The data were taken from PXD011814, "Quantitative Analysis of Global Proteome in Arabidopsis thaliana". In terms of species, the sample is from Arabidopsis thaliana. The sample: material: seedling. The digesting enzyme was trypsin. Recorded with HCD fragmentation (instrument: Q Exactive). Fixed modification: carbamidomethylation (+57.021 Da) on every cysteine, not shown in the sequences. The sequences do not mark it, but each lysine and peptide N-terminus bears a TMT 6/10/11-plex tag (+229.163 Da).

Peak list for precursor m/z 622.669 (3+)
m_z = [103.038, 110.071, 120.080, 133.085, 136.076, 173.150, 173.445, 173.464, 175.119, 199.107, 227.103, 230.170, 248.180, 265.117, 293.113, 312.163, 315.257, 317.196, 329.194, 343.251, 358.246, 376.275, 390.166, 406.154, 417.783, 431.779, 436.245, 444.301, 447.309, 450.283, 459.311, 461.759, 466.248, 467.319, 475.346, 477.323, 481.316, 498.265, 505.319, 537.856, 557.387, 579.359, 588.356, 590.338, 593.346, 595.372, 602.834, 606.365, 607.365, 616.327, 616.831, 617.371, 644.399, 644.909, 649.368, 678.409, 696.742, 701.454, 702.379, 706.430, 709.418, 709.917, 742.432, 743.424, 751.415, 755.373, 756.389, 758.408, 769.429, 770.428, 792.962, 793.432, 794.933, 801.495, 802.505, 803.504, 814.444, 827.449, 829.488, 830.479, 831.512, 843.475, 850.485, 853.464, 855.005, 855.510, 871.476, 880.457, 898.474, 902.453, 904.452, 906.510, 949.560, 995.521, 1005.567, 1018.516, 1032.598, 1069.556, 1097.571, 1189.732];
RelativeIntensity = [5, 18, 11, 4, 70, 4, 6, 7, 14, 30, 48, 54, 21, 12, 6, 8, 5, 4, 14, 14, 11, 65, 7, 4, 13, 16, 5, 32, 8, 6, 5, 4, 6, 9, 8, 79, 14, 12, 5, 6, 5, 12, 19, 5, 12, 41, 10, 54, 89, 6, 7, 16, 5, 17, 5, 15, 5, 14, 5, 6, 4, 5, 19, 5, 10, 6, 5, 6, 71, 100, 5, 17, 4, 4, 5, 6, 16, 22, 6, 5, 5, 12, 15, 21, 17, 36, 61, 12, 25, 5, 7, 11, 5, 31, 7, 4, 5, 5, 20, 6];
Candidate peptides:
* LTYYTPEYETK | 99%
Calculated monoisotopic mass: 1864.9864 Da | Cleavages seen: 10 of 10 | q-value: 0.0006 | Order not fixed by the main ion series: none
Interpreted peaks: 376.275: y1; 477.323: y2; 606.365: y3; 769.429: y4; 898.474: y5; 995.521: y6; 498.265: y6²⁺; 343.251: b1; 444.301: b2; 607.365: b3; 770.428: b4; 871.476: b5; 1097.571: b7; 459.311: y2-H2O; 588.356: y3-H2O; 751.415: y4-H2O; 880.457: y5-H2O; 853.464: b5-H2O; 315.257: a1; 742.432: a4; 843.475: a5; 199.107: int. TP; 227.103: int. PE; 265.117: int. TY; 293.113: int. EY; 390.166: int. PEY; 136.076: immonium Y; 230.170: whole tag
Another precursor seems to contribute: KQFVIDVLHPGR, charge 3, m/z 623.05; its peaks: 175.119: y1; 329.194: y3; 466.248: y4; 793.432: y7; 906.510: y8; 1189.732: b6